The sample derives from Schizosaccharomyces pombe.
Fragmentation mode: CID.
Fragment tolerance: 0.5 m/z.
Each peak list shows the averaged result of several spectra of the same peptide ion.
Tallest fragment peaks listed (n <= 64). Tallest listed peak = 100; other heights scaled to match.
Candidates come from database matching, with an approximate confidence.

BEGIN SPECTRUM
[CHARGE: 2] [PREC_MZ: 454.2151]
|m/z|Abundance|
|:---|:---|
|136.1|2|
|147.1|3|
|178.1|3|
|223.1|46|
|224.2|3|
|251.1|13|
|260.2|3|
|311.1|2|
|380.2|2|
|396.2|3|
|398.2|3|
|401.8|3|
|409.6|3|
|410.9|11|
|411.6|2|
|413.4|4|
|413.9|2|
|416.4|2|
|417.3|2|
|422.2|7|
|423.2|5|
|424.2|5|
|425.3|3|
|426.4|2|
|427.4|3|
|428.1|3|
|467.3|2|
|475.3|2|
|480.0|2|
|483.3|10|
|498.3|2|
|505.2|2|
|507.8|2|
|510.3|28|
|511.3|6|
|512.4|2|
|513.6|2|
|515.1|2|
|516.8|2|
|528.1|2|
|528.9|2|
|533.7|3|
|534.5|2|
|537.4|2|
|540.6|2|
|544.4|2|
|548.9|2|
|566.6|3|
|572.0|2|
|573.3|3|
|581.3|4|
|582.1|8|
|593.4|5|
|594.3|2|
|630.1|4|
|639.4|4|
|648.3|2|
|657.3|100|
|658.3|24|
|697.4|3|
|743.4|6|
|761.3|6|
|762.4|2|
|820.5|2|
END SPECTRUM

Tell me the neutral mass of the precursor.
Neutral mass = 2 × (m/z − 1.00728) = 906.416 Da.

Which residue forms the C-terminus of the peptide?
Lysine (K)

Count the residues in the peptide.
Number of residues: 7.

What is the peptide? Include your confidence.
SYM(ox)SYIK
Chance of being right: 99%

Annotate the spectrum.
657.3 = y5 | 223.1 = a2 | 510.3 = y4 | 658.3 = y5+i | 251.1 = b2 | 410.9 = y6^2 | 511.3 = y4+i | 761.3 = b6 | 743.4 = b6-H2O | 639.4 = y5-H2O | 398.2 = b3 | 260.2 = y2 | 147.1 = y1 | 648.3 = b5 | 380.2 = b3-H2O | 762.4 = b6+i | 136.1 = imm. Y

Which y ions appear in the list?
y1, y2, y4, y5 and y6.

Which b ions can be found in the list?
b2, b3, b5 and b6.

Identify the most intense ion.
Assignment for m/z 657.3: y5, i.e. the last 5 residues (MSYIK), charge 1+.

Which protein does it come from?
Translationally-controlled tumor protein homolog (p23fy, Q10344), residues 83 to 89.